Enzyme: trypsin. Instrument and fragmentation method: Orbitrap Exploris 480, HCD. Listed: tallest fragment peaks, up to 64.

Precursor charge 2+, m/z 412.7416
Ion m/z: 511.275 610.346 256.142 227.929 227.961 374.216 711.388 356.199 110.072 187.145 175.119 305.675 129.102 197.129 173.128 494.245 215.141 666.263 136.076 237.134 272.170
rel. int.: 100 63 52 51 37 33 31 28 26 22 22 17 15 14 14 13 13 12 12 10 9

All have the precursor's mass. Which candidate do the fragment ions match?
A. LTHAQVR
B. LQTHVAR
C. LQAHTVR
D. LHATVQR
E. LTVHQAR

The answer is E. Looking at matched b and y ions, we get 6 for A, 3 for B, 3 for C, 3 for D and 9 for E.

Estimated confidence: secure
Assigned peaks:
* 175.119 = y1
* 374.216 = y3
* 511.275 = y4
* 256.142 = y4++
* 610.346 = y5
* 305.675 = y5++
* 711.388 = y6
* 356.199 = y6++
* 215.141 = b2
* 494.245 = y4-NH3
* 197.129 = b2-H2O
* 187.145 = a2
* 237.134 = int. VH
* 110.072 = immonium H